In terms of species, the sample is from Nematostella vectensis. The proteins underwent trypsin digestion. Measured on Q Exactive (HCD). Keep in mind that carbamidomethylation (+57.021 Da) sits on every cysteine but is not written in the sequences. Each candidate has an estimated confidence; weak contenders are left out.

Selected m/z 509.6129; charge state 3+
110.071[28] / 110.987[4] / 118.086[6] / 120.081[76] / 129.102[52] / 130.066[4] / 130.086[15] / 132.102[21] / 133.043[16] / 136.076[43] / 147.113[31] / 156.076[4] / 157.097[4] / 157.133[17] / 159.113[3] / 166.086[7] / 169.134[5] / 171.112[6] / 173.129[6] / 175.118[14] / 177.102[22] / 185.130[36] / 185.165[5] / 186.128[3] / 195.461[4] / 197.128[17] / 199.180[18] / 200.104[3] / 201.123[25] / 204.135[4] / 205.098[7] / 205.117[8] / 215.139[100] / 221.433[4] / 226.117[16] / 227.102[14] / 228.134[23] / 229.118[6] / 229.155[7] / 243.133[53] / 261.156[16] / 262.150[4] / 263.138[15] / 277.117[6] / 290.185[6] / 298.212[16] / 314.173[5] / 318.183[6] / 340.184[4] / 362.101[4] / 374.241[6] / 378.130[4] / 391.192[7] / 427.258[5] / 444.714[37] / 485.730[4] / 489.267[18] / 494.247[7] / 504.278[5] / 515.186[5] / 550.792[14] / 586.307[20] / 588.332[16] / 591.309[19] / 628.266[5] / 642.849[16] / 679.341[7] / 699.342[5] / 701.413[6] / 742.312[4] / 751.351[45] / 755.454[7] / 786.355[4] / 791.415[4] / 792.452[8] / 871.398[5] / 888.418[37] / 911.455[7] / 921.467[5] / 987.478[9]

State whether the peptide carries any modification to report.
No modification to report.

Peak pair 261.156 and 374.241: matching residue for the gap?
A difference of 113.085 is observed; it matches leucine or isoleucine (L/I), residue mass 113.084.

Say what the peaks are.
147.113  y1+ +K
261.156  y2+ +N
374.241  y3+ +L
489.267  y4+ +D
888.418  y7+ +HFD
444.714  y7++
987.478  y8+ +V
494.247  y8++
550.792  y9++ +L
586.307  y10++ +A
642.849  y11++ +I
243.133  b2+ +LE
427.258  b4+ +IA
129.102  y1-H2O+
130.086  y1-NH3+
871.398  y7-NH3+
485.730  y8-NH3++
215.139  a2+
157.133  int. IA-CO
185.130  int. IA
201.123  int. DL-CO
228.134  int. LN
229.118  int. DL
298.212  int. IAL
314.173  int. EIA
378.130  int. FDD
515.186  int. HFDD
110.071  H immonium
120.081  F immonium

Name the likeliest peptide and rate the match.
* LEIALVHFDDLNK	99%

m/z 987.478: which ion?
The peak at m/z 987.478 is the ion y8+, which here means the last 8 residues (VHFDDLNK), charge 1+.

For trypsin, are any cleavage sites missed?
No.